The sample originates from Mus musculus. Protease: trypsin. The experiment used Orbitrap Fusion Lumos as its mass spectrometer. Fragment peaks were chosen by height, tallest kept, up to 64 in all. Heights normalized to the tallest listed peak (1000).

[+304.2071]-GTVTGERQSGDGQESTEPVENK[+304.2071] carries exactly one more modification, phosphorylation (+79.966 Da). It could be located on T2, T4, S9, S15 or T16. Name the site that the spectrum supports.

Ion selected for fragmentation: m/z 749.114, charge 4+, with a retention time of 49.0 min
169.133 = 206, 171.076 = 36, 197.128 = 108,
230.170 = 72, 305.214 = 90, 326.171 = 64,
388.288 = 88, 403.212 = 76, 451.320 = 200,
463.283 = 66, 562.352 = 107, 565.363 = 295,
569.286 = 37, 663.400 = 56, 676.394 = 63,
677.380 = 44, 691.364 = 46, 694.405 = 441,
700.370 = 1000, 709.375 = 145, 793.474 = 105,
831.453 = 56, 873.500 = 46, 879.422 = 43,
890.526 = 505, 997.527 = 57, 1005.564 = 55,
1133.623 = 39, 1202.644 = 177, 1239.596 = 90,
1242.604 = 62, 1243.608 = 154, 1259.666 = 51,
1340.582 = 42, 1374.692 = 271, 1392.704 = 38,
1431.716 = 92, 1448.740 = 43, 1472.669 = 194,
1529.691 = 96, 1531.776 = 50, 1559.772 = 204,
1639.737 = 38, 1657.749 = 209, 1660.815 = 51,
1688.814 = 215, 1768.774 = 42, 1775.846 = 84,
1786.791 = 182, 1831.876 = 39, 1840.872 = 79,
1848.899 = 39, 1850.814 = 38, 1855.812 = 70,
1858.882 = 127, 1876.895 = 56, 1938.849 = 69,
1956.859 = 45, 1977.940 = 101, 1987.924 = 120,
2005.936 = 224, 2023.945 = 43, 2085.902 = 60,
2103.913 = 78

A modification at S9 accounts for b4 at 663.400, b7 at 1005.564 and b8 at 1133.623, whereas one at T4 does not. S9, not S15, is consistent with b11 at 1472.669, b13 at 1657.749 and b14 at 1786.791. For b2 at 463.283, b3 at 562.352 and b4 at 663.400, S9 gives a match and placement on T2 gives none. Result: site S9, [+304.2071]-GTVTGERQS[+79.9663]GDGQESTEPVENK[+304.2071].

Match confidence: 99%
Fragment ions: y5 (890.526), y3 (694.405), y2 (565.363), b11-H3PO4 (1374.692), b17-H3PO4 (2005.936), b14-H3PO4 (1688.814), b13 (1657.749), int(PV-CO) (169.133), b13-H3PO4 (1559.772), y1 (451.320), b11 (1472.669), b14 (1786.791), b9-H3PO4 (1202.644), int(PV) (197.128), b3 (562.352), y4 (793.474), b12 (1529.691), b12-H3PO4 (1431.716), tag ion (305.214), b15-H3PO4 (1775.846), b17 (2103.913), b15-H2O (1855.812), b2 (463.283), int(EPV) (326.171), y3-H2O (676.394), b17-H2O (2085.902), b6-H2O (831.453), b16-H3PO4 (1876.895), b4 (663.400), b7 (1005.564), b10-H3PO4 (1259.666), y5-NH3 (873.500), b16-H2O (1956.859), y3-NH3 (677.380), b14-H2O (1768.774), b8 (1133.623), b13-H2O (1639.737)